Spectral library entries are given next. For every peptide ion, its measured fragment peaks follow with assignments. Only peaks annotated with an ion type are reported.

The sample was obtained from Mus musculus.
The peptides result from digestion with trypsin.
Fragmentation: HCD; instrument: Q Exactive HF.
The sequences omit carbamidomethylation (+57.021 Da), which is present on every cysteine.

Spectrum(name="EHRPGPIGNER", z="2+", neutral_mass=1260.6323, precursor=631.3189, m_z=np.array([157.11, 158.09, 175.12, 249.10, 267.11, 405.20, 406.18, 423.21, 498.27, 558.29, 566.80, 622.32, 622.81, 839.43, 958.48, 978.50]), rel=np.array([10, 4, 62, 22, 23, 6, 4, 26, 5, 5, 96, 38, 39, 100, 5, 9]), ion=["y1-H2O", "y1-NH3", "y1", "b2-H2O", "b2", "b3-H2O", "b3-NH3", "b3", "y9^2", "y10-NH3^2", "y10^2", "prec-H2O^2", "prec-NH3^2", "y8", "b9", "y9-NH3"])
Chance of being right: 0.99

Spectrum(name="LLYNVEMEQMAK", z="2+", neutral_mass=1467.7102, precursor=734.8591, m_z=np.array([129.10, 130.09, 136.08, 147.11, 186.12, 199.18, 200.14, 201.12, 214.12, 218.15, 227.17, 229.12, 249.16, 250.12, 258.11, 277.16, 278.11, 332.16, 343.16, 349.19, 371.14, 372.12, 377.18, 389.14, 390.13, 390.24, 391.20, 460.22, 477.25, 518.19, 606.29, 848.36, 866.37, 965.44, 1062.46, 1079.48, 1225.52, 1242.55]), rel=np.array([15, 10, 100, 15, 8, 81, 2, 2, 8, 13, 44, 2, 9, 7, 6, 5, 34, 5, 5, 13, 4, 5, 7, 11, 4, 4, 7, 9, 12, 4, 12, 6, 31, 19, 2, 21, 2, 18]), ion=["y1-H2O", "y1-NH3", "immonium Y", "y1", "int NV-CO", "a2", "y2-H2O", "y2-NH3", "int NV", "y2", "b2", "int VE", "int LY-CO", "int YN-CO", "int EQ", "int LY", "int YN", "y3-NH3", "int NVE", "y3", "int MEQ-H2O", "int EME-H2O", "int YNV", "int MEQ", "int EME", "b3", "int LYN", "y4-NH3", "y4", "int EMEQ", "y5", "y7-H2O", "y7", "y8", "y9-NH3", "y9", "y10-NH3", "y10"])
Chance of being right: 0.99